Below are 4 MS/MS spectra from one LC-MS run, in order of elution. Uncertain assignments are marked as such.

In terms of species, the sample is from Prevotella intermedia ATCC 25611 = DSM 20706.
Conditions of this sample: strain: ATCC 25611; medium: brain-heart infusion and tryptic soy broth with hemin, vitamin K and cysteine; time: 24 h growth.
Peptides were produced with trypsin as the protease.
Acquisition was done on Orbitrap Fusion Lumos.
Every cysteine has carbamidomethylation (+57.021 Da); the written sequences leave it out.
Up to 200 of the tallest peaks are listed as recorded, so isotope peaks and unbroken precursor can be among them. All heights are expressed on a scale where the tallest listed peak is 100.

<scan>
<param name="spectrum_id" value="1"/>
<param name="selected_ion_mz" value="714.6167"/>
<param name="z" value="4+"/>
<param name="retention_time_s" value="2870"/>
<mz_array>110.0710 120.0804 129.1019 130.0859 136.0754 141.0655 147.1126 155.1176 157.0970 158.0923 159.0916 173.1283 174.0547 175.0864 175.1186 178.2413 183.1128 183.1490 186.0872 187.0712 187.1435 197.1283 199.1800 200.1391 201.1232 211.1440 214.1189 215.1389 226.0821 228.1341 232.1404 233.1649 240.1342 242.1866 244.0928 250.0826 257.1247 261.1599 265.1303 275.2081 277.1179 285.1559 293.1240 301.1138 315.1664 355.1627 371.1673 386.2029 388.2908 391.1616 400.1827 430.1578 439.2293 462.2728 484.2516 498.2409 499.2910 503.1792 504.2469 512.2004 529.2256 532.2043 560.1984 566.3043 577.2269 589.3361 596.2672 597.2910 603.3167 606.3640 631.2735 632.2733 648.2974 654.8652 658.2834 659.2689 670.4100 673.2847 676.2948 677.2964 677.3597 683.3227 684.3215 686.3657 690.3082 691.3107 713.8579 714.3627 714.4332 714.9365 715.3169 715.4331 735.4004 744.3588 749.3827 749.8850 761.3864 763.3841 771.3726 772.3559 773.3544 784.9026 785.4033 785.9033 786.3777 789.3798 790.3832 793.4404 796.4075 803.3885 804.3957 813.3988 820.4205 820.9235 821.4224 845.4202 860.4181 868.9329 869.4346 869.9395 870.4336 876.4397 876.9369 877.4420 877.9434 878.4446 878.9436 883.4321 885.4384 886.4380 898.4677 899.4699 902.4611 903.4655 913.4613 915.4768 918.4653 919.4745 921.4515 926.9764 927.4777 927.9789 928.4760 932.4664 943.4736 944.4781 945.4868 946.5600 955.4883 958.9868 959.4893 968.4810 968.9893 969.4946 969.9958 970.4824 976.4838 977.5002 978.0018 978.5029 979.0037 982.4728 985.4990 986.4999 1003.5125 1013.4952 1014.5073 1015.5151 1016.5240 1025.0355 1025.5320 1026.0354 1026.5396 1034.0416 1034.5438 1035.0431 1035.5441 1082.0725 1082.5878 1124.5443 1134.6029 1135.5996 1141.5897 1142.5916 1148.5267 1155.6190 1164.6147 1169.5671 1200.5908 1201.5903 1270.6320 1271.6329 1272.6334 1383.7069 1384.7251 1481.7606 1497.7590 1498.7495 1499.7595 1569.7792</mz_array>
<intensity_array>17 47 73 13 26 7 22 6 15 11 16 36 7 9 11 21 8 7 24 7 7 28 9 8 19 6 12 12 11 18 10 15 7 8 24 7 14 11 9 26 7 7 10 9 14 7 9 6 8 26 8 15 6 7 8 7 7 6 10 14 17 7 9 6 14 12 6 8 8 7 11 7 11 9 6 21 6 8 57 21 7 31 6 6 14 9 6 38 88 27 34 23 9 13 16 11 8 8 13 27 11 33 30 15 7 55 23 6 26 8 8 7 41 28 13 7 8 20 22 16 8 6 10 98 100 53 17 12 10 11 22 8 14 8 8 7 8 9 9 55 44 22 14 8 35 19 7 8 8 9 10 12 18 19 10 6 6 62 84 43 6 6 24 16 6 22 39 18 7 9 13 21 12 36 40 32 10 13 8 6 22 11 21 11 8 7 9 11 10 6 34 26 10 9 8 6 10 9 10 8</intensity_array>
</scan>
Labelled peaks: 147.1126: y1 +K; 275.2081: y2 +K; 388.2908: y3 +I; 606.3640: y4 +W[+31.9898]; 735.4004: y5 +E; 898.4677: y6 +Y; 1013.4952: y7 +D; 1141.5897: y8 +K; 1270.6320: y9 +E; 1383.7069: y10 +I; 1497.7590: y11 +N; 749.3827: y11(2+); 784.9026: y12(2+) +A; 820.4205: y13(2+) +A; 877.4420: y14(2+) +N; 926.9764: y15(2+) +V; 977.5002: y16(2+) +T; 1034.0416: y17(2+) +L; 157.0970: b2 +VG; 400.1827: b4 +EN; 529.2256: b5 +E; 676.2948: b6 +F; 789.3798: b7 +I; 902.4611: b8 +L; 1003.5125: b9 +T; 130.0859: y1-17; 589.3361: y4-17; 498.2409: y7-18(2+); 868.9329: y14-17(2+); 918.4653: y15-17(2+); 968.9893: y16-17(2+); 1025.0355: y17-18(2+); 1025.5320: y17-17(2+); 1082.0725: y18-17(2+); 512.2004: b5-17; 658.2834: b6-18; 659.2689: b6-17; 771.3726: b7-18; 772.3559: b7-17; 885.4384: b8-17; 985.4990: b9-18; 129.1019: a2; 648.2974: a6; 761.3864: a7; 158.0923: int NA-28; 173.1283: int TV-28; 183.1128: int TV-18; 186.0872: int NA; 187.0712: int GE; 187.1435: int LT-28; 197.1283: int LT-18; 200.1391: int NI-28; 201.1232: int TV; 214.1189: int VN; 215.1389: int LT; 226.0821: int EN-18; 228.1341: int NI; 233.1649: int FI-28; 242.1866: int IK; 244.0928: int EN; 257.1247: int NAA; 261.1599: int FI; 277.1179: int EF; 285.1559: int VNA; 301.1138: int GEN; 315.1664: int TVN; 371.1673: int NAAN; 386.2029: int TVNA; 391.1616: int NEF; 430.1578: int GENE; 504.2469: int NEFI; 120.0804: F immonium; 136.0754: Y immonium; 159.0916: W immonium; 677.2964: b6 iso1; 749.8850: y11(2+) iso1; 773.3544: b7-17 iso1; 785.4033: y12(2+) iso1; 785.9033: y12(2+) iso2; 790.3832: b7 iso1; 820.9235: y13(2+) iso1; 821.4224: y13(2+) iso2; 869.4346: y14-17(2+) iso1; 869.9395: y14-17(2+) iso2; 870.4336: y14-17(2+) iso3; 877.9434: y14(2+) iso1; 878.4446: y14(2+) iso2; 878.9436: y14(2+) iso3; 886.4380: b8-17 iso1; 899.4699: y6 iso1; 903.4655: b8 iso1; 927.4777: y15(2+) iso1; 927.9789: y15(2+) iso2; 928.4760: y15(2+) iso3; 969.4946: y16-17(2+) iso1; 969.9958: y16-17(2+) iso2; 978.0018: y16(2+) iso1; 978.5029: y16(2+) iso2; 979.0037: y16(2+) iso3; 986.4999: b9-18 iso1; 1026.0354: y17-17(2+) iso1; 1026.5396: y17-17(2+) iso2; 1034.5438: y17(2+) iso1; 1035.0431: y17(2+) iso2; 1035.5441: y17(2+) iso3; 1142.5916: y8 iso1; 1271.6329: y9 iso1; 1272.6334: y9 iso2; 1498.7495: y11 iso1; 1499.7595: y11 iso2
Sequence: VGENEFILTVNAANIEKDYEW[+31.9898]IKK - good, 90%
Precursor error: -0.4 ppm | Cleavages seen: 21 of 23 | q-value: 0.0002 | Order taken from the database: V1-G2, E3-N4

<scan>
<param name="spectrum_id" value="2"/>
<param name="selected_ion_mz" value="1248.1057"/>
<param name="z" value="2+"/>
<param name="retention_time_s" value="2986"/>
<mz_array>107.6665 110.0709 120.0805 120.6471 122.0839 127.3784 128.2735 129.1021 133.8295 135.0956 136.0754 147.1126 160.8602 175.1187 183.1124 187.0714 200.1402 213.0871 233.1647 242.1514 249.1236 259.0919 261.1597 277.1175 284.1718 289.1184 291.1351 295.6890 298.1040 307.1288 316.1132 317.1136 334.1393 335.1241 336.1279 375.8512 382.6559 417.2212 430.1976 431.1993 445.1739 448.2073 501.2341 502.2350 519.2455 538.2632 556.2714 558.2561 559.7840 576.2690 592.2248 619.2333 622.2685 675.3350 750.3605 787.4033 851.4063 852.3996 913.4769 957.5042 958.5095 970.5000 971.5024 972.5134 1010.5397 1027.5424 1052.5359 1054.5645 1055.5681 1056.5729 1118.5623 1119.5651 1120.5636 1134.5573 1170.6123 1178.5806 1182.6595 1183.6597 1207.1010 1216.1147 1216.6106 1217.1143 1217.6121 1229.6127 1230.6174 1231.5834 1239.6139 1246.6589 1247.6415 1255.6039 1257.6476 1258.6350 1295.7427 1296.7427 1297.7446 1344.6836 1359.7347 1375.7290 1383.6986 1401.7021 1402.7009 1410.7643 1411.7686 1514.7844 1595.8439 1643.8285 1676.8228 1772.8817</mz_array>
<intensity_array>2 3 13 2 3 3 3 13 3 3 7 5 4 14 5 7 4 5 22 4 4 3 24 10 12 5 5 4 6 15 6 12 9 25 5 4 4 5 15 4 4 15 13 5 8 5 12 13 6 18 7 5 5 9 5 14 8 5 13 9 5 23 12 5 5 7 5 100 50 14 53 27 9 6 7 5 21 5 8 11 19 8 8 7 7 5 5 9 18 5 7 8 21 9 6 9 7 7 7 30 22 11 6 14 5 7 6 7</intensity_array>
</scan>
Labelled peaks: 147.1126: y1 +K; 284.1718: y2 +H; 556.2714: y4 +E[+14.0157]E; 913.4769: y7 +PFI; 970.5000: y8 +G; 1170.6123: y10 +SL; 1257.6476: y11 +S; 1344.6836: y12 +S; 1401.7021: y13 +G; 1514.7844: y14 +I; 1643.8285: y15 +E; 1772.8817: y16 +E; 261.1597: b2 +FI; 129.1021: y1-18; 538.2632: y4-18; 1383.6986: y13-18; 233.1647: a2; 298.1040: int EGE-18; 316.1132: int EGE; 334.1393: int FEG; 110.0709: H immonium; 120.0805: F immonium; 971.5024: y8 iso1; 972.5134: y8 iso2; 1402.7009: y13 iso1
Sequence: FIFEGEEEIGSSSLGPFIE[+14.0157]EHK - tentative, 45%; FIFEGEEEIGSSSLGPFIEE[+14.0157]HK - tentative, 45%

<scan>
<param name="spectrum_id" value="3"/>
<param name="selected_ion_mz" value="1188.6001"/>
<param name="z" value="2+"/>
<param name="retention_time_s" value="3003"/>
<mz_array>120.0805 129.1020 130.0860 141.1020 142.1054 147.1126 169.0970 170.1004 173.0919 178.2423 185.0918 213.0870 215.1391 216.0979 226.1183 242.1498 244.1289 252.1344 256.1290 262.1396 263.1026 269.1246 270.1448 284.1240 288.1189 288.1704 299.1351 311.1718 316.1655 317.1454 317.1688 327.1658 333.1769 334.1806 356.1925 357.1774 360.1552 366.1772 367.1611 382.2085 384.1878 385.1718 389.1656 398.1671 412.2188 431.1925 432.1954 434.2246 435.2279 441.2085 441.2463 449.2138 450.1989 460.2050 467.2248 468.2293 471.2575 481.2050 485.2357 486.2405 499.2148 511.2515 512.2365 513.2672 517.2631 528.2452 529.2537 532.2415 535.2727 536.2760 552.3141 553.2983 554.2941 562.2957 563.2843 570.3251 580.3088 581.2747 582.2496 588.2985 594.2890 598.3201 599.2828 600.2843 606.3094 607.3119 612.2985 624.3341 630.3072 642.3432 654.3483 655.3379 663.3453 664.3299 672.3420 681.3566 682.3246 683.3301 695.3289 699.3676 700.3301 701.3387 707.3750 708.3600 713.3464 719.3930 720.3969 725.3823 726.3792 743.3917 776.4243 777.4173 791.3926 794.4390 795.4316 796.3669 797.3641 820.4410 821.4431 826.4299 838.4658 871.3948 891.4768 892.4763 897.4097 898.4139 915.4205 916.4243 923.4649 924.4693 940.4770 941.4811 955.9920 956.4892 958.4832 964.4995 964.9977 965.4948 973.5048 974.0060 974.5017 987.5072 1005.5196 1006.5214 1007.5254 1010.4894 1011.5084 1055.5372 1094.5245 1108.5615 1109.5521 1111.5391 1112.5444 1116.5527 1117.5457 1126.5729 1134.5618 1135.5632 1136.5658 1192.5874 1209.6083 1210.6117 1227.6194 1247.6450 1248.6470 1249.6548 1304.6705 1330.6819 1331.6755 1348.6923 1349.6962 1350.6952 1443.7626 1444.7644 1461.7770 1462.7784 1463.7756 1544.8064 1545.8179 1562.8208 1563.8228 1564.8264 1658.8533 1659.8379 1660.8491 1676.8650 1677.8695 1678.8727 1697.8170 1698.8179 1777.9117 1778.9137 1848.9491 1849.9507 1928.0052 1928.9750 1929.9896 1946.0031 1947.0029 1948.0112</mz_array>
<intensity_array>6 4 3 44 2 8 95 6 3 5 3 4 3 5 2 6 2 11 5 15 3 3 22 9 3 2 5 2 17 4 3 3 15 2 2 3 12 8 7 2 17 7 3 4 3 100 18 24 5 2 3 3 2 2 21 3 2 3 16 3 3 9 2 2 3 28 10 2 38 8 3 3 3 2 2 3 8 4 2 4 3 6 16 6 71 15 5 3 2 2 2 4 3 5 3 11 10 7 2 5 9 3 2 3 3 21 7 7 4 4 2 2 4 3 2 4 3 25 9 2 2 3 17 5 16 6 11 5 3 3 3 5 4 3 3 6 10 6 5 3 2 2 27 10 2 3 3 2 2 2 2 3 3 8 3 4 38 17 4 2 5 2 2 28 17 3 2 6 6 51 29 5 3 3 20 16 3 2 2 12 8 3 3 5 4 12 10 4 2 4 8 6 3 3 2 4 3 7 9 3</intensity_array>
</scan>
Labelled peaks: 147.1126: y1 +K; 262.1396: y2 +D; 333.1769: y3 +A; 434.2246: y4 +T; 535.2727: y5 +T; 606.3094: y6 +A; 719.3930: y7 +I; 820.4410: y8 +T; 891.4768: y9 +A; 1005.5196: y10 +N; 1134.5618: y11 +E; 1247.6450: y12 +L; 1348.6923: y13 +T; 1461.7770: y14 +L; 1562.8208: y15 +T; 1676.8650: y16 +N; 1777.9117: y17 +T; 1848.9491: y18 +A; 1946.0031: y19 +P; 973.5048: y19(2+); 169.0970: b2 +[+26.0157]-AA; 316.1655: b3 +F; 431.1925: b4 +D; 528.2452: b5 +P; 599.2828: b6 +A; 700.3301: b7 +T; 915.4205: b9 +NT; 129.1020: y1-18; 130.0860: y1-17; 244.1289: y2-18; 517.2631: y5-18; 588.2985: y6-18; 987.5072: y10-18; 1116.5527: y11-18; 1330.6819: y13-18; 1443.7626: y14-18; 1444.7644: y14-17; 1544.8064: y15-18; 1658.8533: y16-18; 1659.8379: y16-17; 1928.0052: y19-18; 1928.9750: y19-17; 964.4995: y19-18(2+); 964.9977: y19-17(2+); 581.2747: b6-18; 682.3246: b7-18; 796.3669: b8-18; 897.4097: b9-18; 1010.4894: b10-18; 1111.5391: b11-18; 141.1020: a2; 288.1704: a3; 173.0919: int AT; 185.0918: int DP-28; 213.0870: int DP; 215.1391: int TL; 216.0979: int TN; 252.1344: int PAT-18; 263.1026: int FD; 270.1448: int PAT; 284.1240: int DPA; 288.1189: int TAD; 299.1351: int TNT-18; 317.1454: int TNT; 357.1774: int LEN; 360.1552: int FDP; 384.1878: int PATN; 385.1718: int DPAT; 389.1656: int TTAD; 485.2357: int PATNT; 598.3201: int PATNTL; 120.0805: F immonium; 142.1054: a2 iso1; 170.1004: b2 iso1; 317.1688: b3 iso1; 334.1806: y3 iso1; 432.1954: b4 iso1; 435.2279: y4 iso1; 486.2405: int PATNT iso1; 529.2537: b5 iso1; 536.2760: y5 iso1; 600.2843: b6 iso1; 607.3119: y6 iso1; 683.3301: b7-18 iso1; 701.3387: b7 iso1; 720.3969: y7 iso1; 797.3641: b8-18 iso1; 821.4431: y8 iso1; 892.4763: y9 iso1; 898.4139: b9-18 iso1; 916.4243: b9 iso1; 965.4948: y19-17(2+) iso1; 974.0060: y19(2+) iso1; 974.5017: y19(2+) iso2; 1006.5214: y10 iso1; 1007.5254: y10 iso2; 1112.5444: b11-18 iso1; 1135.5632: y11 iso1; 1136.5658: y11 iso2; 1248.6470: y12 iso1; 1249.6548: y12 iso2; 1331.6755: y13-18 iso1; 1349.6962: y13 iso1; 1350.6952: y13 iso2; 1462.7784: y14 iso1; 1463.7756: y14 iso2; 1545.8179: y15-18 iso1; 1563.8228: y15 iso1; 1564.8264: y15 iso2; 1660.8491: y16-17 iso1; 1677.8695: y16 iso1; 1678.8727: y16 iso2; 1778.9137: y17 iso1; 1849.9507: y18 iso1; 1929.9896: y19-17 iso1; 1947.0029: y19 iso1; 1948.0112: y19 iso2
Sequence: [+26.0157]-AAFDPATNTLTLENATIATTADK - good, 90%
Precursor error: +0.0 ppm | Cleavages seen: 21 of 22 | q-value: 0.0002 | Order taken from the database: A1-A2

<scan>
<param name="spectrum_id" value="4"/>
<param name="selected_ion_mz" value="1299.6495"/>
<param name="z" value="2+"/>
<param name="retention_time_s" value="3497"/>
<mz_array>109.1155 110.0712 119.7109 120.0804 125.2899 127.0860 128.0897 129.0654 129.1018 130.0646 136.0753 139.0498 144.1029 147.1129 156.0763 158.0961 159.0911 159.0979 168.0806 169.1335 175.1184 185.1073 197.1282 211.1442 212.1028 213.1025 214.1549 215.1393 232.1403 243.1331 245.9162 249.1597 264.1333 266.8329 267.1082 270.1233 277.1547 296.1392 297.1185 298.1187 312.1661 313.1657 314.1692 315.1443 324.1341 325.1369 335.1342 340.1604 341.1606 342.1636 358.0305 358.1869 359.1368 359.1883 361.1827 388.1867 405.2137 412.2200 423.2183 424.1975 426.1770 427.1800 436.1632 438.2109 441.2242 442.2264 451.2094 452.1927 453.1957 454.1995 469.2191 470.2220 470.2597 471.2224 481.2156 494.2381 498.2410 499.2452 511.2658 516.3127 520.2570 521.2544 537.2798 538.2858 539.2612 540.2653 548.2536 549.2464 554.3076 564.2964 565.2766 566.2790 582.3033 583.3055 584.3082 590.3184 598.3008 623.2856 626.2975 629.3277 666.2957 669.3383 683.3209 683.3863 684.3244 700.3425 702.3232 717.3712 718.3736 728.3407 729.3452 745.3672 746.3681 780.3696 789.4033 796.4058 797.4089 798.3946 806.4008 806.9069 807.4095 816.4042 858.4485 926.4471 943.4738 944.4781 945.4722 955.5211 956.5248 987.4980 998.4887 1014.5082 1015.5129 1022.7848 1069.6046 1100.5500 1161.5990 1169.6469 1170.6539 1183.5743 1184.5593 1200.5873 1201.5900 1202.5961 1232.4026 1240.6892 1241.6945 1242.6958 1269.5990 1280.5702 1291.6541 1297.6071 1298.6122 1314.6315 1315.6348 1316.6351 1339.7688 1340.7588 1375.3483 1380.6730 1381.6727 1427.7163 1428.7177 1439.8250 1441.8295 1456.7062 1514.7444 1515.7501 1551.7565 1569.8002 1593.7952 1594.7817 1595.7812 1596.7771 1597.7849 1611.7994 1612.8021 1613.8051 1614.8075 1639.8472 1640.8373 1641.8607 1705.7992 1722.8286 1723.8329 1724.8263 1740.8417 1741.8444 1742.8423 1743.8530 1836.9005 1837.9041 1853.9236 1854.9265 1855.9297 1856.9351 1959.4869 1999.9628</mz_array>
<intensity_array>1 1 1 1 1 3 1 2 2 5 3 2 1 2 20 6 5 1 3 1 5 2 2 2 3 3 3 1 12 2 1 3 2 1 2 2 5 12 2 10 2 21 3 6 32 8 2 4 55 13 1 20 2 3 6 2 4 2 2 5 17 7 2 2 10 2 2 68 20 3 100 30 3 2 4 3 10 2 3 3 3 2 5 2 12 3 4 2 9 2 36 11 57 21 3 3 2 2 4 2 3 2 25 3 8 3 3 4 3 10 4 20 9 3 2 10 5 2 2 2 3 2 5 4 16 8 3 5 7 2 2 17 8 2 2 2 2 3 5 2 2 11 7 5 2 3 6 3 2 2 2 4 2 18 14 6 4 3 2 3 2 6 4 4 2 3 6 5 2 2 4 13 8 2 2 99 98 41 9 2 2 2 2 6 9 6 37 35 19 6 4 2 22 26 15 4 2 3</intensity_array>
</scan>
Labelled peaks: 175.1184: y1 +R; 232.1403: y2 +G; 361.1827: y3 +E; 498.2410: y4 +H; 626.2975: y5 +Q; 683.3209: y6 +G; 796.4058: y7 +L; 943.4738: y8 +F; 1014.5082: y9 +A; 1200.5873: y10 +W; 1314.6315: y11 +N; 1427.7163: y12 +I; 1514.7444: y13 +S; 1611.7994: y14 +P; 806.4008: y14(2+); 1740.8417: y15 +E; 1853.9236: y16 +I; 341.1606: b2 +[+26.0157]-QW; 469.2191: b3 +Q; 582.3033: b4 +I; 745.3672: b5 +Y; 858.4485: b6 +I; 987.4980: b7 +E; 481.2156: y4-17; 666.2957: y6-17; 926.4471: y8-17; 1297.6071: y11-17; 1593.7952: y14-18; 1594.7817: y14-17; 1722.8286: y15-18; 1836.9005: y16-17; 1999.9628: y17-17; 324.1341: b2-17; 451.2094: b3-18; 452.1927: b3-17; 564.2964: b4-18; 565.2766: b4-17; 728.3407: b5-17; 127.0860: a1; 313.1657: a2; 441.2242: a3; 554.3076: a4; 717.3712: a5; 215.1393: int IE-28; 243.1331: int IE; 249.1597: int IY-28; 267.1082: int HE; 277.1547: int IY; 315.1443: int WQ; 405.2137: int QIY; 412.2200: int PSIN; 598.3008: int PSINW; 669.3383: int PSINWA; 110.0712: H immonium; 120.0804: F immonium; 136.0753: Y immonium; 159.0911: W immonium; 314.1692: a2 iso1; 325.1369: b2-17 iso1; 342.1636: b2 iso1; 442.2264: a3 iso1; 453.1957: b3-17 iso1; 454.1995: b3-17 iso2; 470.2220: b3 iso1; 471.2224: b3 iso2; 499.2452: y4 iso1; 566.2790: b4-17 iso1; 583.3055: b4 iso1; 584.3082: b4 iso2; 684.3244: y6 iso1; 718.3736: a5 iso1; 729.3452: b5-17 iso1; 746.3681: b5 iso1; 797.4089: y7 iso1; 806.9069: y14(2+) iso1; 807.4095: y14(2+) iso2; 944.4781: y8 iso1; 1015.5129: y9 iso1; 1201.5900: y10 iso1; 1202.5961: y10 iso2; 1298.6122: y11-17 iso1; 1315.6348: y11 iso1; 1316.6351: y11 iso2; 1428.7177: y12 iso1; 1515.7501: y13 iso1; 1595.7812: y14-17 iso1; 1596.7771: y14-17 iso2; 1597.7849: y14-17 iso3; 1612.8021: y14 iso1; 1613.8051: y14 iso2; 1614.8075: y14 iso3; 1723.8329: y15-18 iso1; 1724.8263: y15-18 iso2; 1741.8444: y15 iso1; 1742.8423: y15 iso2; 1743.8530: y15 iso3; 1837.9041: y16-17 iso1; 1854.9265: y16 iso1; 1855.9297: y16 iso2; 1856.9351: y16 iso3
Sequence: [+26.0157]-QWQIYIEPSINWAFLGQHEGR - good, 90%
Precursor error: +1.1 ppm | Cleavages seen: 19 of 20 | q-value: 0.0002 | Order taken from the database: Q1-W2